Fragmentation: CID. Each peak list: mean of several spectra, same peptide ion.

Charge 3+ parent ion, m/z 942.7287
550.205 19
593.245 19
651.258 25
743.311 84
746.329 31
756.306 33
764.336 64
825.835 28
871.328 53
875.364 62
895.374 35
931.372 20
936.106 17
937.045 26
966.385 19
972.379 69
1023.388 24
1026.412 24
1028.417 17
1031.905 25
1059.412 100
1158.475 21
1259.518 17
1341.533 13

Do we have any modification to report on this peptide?
No, none to report.

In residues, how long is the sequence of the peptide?
The peptide is 25 residues long.

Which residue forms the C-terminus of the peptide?
Arginine, symbol R.

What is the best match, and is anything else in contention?
EAGYETIMMNSNPETVSTDYDTSDR
Probability correct: 99%

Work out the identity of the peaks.
593.245 = y5 | 756.306 = y6 | 871.328 = y7 | 972.379 = y8 | 1059.412 = y9 | 1158.475 = y10 | 1259.518 = y11 | 743.311 = y13(2+) | 966.385 = y17(2+) | 1031.905 = y18(2+) | 550.205 = b5 | 651.258 = b6 | 764.336 = b7 | 895.374 = b8 | 1026.412 = b9 | 1341.533 = b12 | 1023.388 = y18-17(2+) | 746.329 = b7-18 | 937.045 = precursor-17(3+)

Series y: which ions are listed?
y5, y6, y7, y8, y9, y10, y11, y13, y17 and y18.

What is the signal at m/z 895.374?
m/z 895.374 = b8; the first 8 residues (EAGYETIM), charge 1+.

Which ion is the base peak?
For m/z 1059.412, the assignment is y9: the last 9 residues (STDYDTSDR), charge 1+.